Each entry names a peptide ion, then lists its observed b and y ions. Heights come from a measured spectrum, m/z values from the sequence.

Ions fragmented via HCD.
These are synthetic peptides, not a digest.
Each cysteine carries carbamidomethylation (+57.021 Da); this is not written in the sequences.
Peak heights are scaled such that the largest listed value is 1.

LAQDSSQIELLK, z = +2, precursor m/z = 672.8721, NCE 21
[147.113,0.124] (y1)
[185.128,0.142] (b2)
[260.197,0.070] (y2)
[313.187,0.112] (b3)
[373.281,0.087] (y3)
[428.214,0.115] (b4)
[502.324,0.117] (y4)
[515.246,0.040] (b5)
[580.812,1.000] (y10(2+))
[615.408,0.079] (y5)
[616.330,0.239] (y11(2+))
[730.337,0.030] (b7)
[743.466,0.055] (y6)
[830.498,0.161] (y7)
[843.421,0.059] (b8)
[917.530,0.198] (y8)
[972.463,0.024] (b9)
[1032.557,0.452] (y9)
[1085.547,0.068] (b10)
[1160.616,0.177] (y10)
[1198.631,0.074] (b11)
[1231.653,0.039] (y11)

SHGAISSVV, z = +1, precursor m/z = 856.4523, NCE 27
[225.098,0.227] (b2)
[282.120,0.143] (b3)
[353.157,0.542] (b4)
[466.241,1.000] (b5)
[553.273,0.370] (b6)
[640.305,0.395] (b7)
[739.373,0.972] (b8)

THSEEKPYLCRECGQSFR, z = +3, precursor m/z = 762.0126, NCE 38
[175.119,0.344] (y1)
[239.114,1.000] (b2)
[326.146,0.119] (b3)
[600.256,0.085] (y9(2+))
[786.856,0.655] (y12(2+))
[850.903,0.300] (y13(2+))
[883.373,0.086] (y7)
[915.425,0.191] (y14(2+))
[979.946,0.147] (y15(2+))
[1023.462,0.807] (y16(2+))

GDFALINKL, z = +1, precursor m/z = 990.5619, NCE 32
[260.197,0.171] (y2)
[320.124,0.477] (b3)
[374.240,0.334] (y3)
[391.161,1.000] (b4)
[487.324,0.158] (y4)
[504.245,0.909] (b5)
[600.408,0.102] (y5)
[617.329,0.156] (b6)
[671.445,0.029] (y6)
[731.372,0.022] (b7)
[818.513,0.053] (y7)
[859.467,0.020] (b8)

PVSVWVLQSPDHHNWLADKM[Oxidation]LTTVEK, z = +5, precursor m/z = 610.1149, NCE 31
[147.113,0.683] (y1)
[197.128,0.495] (b2)
[276.155,0.260] (y2)
[284.160,0.308] (b3)
[375.224,0.106] (y3)
[383.229,0.443] (b4)
[476.271,0.158] (y4)
[483.270,0.129] (y8(2+))
[540.784,0.126] (y9(2+))
[569.308,0.955] (b5)
[576.302,0.151] (y10(2+))
[577.319,0.181] (y5)
[613.645,0.217] (y15(3+))
[632.844,0.099] (y11(2+))
[668.377,1.000] (b6)
[684.339,0.612] (y17(3+))
[690.403,0.232] (y6)
[713.349,0.669] (y18(3+))
[737.376,0.148] (b19(3+))
[756.036,0.182] (y19(3+))
[782.906,0.165] (y13(2+))
[793.730,0.209] (y20(3+))
[837.439,0.213] (y7)
[851.435,0.185] (y14(2+))
[919.965,0.110] (y15(2+))
[1026.004,0.143] (y17(2+))
[1151.598,0.123] (y10)

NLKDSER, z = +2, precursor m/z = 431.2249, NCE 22
[175.119,0.099] (y1)
[228.134,0.249] (b2)
[317.661,0.310] (y5(2+))
[356.229,0.011] (b3)
[374.203,0.287] (y6(2+))
[391.194,0.166] (y3)
[471.256,0.090] (b4)
[506.221,0.514] (y4)
[634.315,1.000] (y5)
[687.331,0.051] (b6)
[747.400,0.039] (y6)

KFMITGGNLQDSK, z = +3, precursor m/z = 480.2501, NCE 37
[147.113,0.340] (y1)
[234.145,1.000] (y2)
[276.171,0.102] (b2)
[311.175,0.033] (b5(2+))
[349.172,0.622] (y3)
[407.211,0.584] (b3)
[477.230,0.490] (y4)
[520.295,0.483] (b4)
[590.314,0.379] (y5)
[621.343,0.019] (b5)
[678.364,0.068] (b6)
[704.357,0.103] (y6)
[735.386,0.127] (b7)
[761.379,0.118] (y7)
[818.400,0.261] (y8)
[849.429,0.218] (b8)
[919.448,0.035] (y9)

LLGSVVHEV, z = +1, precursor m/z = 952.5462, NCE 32
[227.175,0.057] (b2)
[284.197,0.039] (b3)
[371.229,0.090] (b4)
[384.188,1.000] (y3)
[470.297,0.118] (b5)
[483.256,0.277] (y4)
[569.366,0.054] (b6)
[582.325,0.037] (y5)
[669.357,0.035] (y6)
[706.425,0.356] (b7)
[726.378,0.124] (y7)
[835.467,0.395] (b8)
[839.462,0.034] (y8)

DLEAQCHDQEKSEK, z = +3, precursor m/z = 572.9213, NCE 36
[147.113,0.429] (y1)
[229.118,0.841] (b2)
[276.155,0.229] (y2)
[358.161,0.179] (b3)
[363.187,0.721] (y3)
[374.695,0.015] (y6(2+))
[429.198,0.022] (b4)
[491.282,0.310] (y4)
[500.738,0.261] (y8(2+))
[580.754,0.539] (y9(2+))
[620.325,0.180] (y5)
[644.783,0.154] (y10(2+))
[680.302,1.000] (y11(2+))
[744.823,0.913] (y12(2+))
[748.384,0.269] (y6)
[863.411,0.499] (y7)
[1000.469,0.406] (y8)
[1160.500,0.287] (y9)
[1288.559,0.021] (y10)